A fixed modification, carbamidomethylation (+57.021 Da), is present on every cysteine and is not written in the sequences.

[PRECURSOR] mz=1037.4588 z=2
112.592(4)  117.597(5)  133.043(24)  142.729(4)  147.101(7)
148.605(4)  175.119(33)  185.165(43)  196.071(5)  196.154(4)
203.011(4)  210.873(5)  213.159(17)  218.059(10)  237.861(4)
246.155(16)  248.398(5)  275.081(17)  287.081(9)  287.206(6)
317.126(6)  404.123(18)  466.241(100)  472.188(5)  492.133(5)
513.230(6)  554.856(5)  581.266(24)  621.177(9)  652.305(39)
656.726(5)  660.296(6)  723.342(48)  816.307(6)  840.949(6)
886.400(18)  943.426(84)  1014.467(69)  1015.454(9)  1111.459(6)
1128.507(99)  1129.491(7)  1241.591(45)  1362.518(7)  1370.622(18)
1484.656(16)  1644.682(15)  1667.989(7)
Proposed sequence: LVGCCNELNAGYAADGYAR
P(correct): 99%
Modified residues: only the fixed ones; Calculated mass: 2072.9044 Da; Error: -0.7 ppm; Cleavages seen: 15 of 18; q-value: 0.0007; Observed mass: 2072.903 Da; Order taken from the database: L1-V2, G3-C4, G16-Y17
Ions assigned:
mz,ion
466.241,y4
1128.507,y11
943.426,y9
1014.467,y10
723.342,y7
1241.591,y12
185.165,a2
652.305,y6
175.119,y1
581.266,y5
133.043,immonium C(cam)
404.123,int. CNE
1370.622,y13
886.400,y8
275.081,int. CN
213.159,b2
1484.656,y14
246.155,y2
1644.682,y15
218.059,int. GC
317.126,int. VGC
816.307,b7-NH3
492.133,int. GCCN

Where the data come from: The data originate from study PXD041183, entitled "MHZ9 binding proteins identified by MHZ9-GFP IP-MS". The analysed material came from Oryza sativa. The sample: material: etiolated seedlings; treatment: ethylene; dose: 10 μL/L; time: 8 h ethylene, 2-day-old seedlings; extract: GFP-Trap immunoprecipitation. Enzyme used for proteolysis: trypsin. The data come from Q Exactive.